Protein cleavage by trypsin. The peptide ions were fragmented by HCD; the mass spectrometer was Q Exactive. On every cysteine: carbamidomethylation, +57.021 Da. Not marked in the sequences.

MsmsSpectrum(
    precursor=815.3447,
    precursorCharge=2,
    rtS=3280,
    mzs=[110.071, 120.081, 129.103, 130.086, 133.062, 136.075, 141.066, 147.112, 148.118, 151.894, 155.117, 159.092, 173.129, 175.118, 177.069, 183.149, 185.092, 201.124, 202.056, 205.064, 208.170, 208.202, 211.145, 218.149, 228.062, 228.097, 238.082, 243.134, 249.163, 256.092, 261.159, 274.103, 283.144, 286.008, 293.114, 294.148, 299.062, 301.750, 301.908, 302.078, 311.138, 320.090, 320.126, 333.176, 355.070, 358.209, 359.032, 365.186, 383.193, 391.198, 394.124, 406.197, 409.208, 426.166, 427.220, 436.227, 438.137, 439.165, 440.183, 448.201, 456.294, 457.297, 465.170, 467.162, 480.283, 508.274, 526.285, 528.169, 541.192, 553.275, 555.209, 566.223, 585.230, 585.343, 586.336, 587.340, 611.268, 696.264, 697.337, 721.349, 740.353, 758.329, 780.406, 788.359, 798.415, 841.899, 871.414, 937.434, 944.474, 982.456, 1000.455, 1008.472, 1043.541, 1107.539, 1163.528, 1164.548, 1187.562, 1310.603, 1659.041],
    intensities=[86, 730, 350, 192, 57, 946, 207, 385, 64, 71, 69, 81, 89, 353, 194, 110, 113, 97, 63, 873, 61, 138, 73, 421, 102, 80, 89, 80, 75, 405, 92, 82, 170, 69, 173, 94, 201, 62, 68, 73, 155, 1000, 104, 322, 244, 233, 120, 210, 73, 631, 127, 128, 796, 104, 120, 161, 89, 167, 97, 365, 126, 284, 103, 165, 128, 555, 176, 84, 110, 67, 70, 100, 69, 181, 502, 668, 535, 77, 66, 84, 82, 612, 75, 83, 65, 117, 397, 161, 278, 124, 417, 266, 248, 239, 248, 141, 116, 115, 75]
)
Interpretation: M(ox)GDFYELFYDDAK
Confidence: 99%
Alternative assignments: none found
Calculated monoisotopic mass: 1628.6705 Da
Explained intensity: 49%
Cleavages seen: 11 of 12
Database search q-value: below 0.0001
Neutral mass: 1628.675 Da
Peak identities:
y1 +K	147.11
y2 +A	218.15
y3 +D	333.18
y4 +D	448.20
y5 +Y	611.27
y6 +F	758.33
y7 +L	871.41
y8 +E	1000.46
y9 +Y	1163.53
y10 +F	1310.60
b2 +M(ox)G	205.06
b3 +D	320.09
b4 +F	467.16
y1-H2O	129.10
y1-NH3	130.09
y2-NH3	201.12
y8-H2O	982.46
b2-CH4SO	141.07
b3-CH4SO	256.09
b3-H2O	302.08
b5-CH4SO	566.22
a2	177.07
a4	439.17
int GDF	320.13
int YDD	394.12
int YEL	406.20
int DFY	426.17
int FYE	440.18
int FYDD	541.19
int DFYE	555.21
imm F	120.08
imm Y	136.08
y1 isotope	148.12